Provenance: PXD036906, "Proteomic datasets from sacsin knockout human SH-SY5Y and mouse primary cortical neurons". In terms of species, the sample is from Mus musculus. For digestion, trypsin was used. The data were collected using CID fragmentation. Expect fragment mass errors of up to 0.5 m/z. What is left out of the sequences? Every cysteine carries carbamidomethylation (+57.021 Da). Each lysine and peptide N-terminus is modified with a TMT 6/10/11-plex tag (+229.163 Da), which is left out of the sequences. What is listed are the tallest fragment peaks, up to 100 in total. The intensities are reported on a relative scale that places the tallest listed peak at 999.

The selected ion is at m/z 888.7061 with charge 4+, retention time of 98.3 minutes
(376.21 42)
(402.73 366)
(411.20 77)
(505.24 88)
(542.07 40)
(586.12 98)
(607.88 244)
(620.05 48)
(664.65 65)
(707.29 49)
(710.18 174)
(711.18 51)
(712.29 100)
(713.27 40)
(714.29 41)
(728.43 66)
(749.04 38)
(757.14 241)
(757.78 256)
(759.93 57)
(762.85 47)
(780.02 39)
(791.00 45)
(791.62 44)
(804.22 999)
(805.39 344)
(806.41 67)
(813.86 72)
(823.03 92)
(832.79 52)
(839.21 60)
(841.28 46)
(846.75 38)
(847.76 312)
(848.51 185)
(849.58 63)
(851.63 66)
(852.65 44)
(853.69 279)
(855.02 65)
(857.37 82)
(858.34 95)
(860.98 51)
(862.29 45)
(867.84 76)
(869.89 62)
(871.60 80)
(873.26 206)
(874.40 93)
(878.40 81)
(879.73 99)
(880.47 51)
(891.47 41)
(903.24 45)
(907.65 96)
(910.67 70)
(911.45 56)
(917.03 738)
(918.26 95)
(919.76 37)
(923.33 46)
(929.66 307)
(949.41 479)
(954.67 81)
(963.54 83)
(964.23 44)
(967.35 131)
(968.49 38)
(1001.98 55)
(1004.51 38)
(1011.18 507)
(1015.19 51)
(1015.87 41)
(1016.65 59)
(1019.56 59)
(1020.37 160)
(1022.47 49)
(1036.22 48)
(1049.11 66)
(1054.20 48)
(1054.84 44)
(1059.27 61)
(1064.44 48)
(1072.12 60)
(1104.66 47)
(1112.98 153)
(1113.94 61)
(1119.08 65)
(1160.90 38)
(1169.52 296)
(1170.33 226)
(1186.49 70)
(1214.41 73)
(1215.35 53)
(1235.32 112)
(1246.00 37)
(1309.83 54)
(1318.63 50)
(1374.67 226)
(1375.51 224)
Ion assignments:
* 376.21 = y1
* 402.73 = y5^2+
* 505.24 = y2
* 542.07 = b3
* 607.88 = y9^2+
* 620.05 = y3
* 707.29 = y4
* 712.29 = b5
* 713.27 = b5 isotope
* 757.14 = y12^2+
* 804.22 = y5
* 805.39 = y5 isotope
* 847.76 = b15^2+
* 857.37 = y14^2+
* 917.03 = y6
* 929.66 = y16^2+
* 963.54 = b18^2+
* 1011.18 = b19-H2O^2+
* 1015.19 = b8
* 1020.37 = b19^2+
* 1112.98 = b21^2+
* 1169.52 = b22^2+
* 1214.41 = y9
* 1215.35 = y9 isotope
* 1235.32 = b10
* 1374.67 = b26^2+
Possible peptides:
  SPQGLSDTGYSSDGISGSLGEIPSLIPSDEK	99%
PTMs: only the fixed ones; Formula: C147[13C]8H249N35[15N]2O57; Explained intensity: 49%; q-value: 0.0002; Species: Mus musculus; Measured neutral mass: 3550.795 Da; Order taken from the database: S1-Q3, G4-L5, S6-T8, G9-Y10, S11-I15, S16-G17, G20-E21, P23-L25